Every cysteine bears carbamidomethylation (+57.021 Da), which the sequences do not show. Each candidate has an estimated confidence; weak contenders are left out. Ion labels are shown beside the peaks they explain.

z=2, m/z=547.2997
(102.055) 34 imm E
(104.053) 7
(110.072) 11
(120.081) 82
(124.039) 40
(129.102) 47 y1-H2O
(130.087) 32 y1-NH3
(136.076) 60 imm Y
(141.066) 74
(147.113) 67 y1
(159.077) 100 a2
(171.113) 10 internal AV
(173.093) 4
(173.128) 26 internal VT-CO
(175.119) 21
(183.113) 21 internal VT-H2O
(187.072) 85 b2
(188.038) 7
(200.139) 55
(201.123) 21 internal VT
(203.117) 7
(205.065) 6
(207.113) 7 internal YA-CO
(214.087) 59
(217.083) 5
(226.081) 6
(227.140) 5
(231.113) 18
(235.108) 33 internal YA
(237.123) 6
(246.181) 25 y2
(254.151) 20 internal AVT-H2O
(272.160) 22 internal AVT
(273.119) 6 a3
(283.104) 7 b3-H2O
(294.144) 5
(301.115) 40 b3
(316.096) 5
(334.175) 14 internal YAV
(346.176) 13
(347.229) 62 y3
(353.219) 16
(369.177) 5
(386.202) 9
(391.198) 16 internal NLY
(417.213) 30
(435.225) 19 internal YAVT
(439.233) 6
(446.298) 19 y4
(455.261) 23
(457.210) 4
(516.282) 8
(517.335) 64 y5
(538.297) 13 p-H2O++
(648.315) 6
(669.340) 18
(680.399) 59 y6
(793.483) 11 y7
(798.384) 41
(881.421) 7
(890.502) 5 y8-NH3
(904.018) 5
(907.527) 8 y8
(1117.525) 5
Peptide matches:
1. GENLYAVTVK (99%)
Theoretical neutral mass: 1092.5815 Da; Error: +3.0 ppm; Matched intensity: 60%; Bond coverage: 8 of 9; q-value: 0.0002; Precursor neutral mass: 1092.585 Da

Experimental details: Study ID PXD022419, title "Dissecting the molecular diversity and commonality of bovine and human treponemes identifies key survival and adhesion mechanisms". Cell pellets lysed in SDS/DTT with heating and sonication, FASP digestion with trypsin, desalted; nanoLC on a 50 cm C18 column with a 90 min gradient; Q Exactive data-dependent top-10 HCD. Experimental condition: organism: Treponema pedis; material: cell pellet. For digestion, trypsin was used. The mass spectrometer was Q Exactive.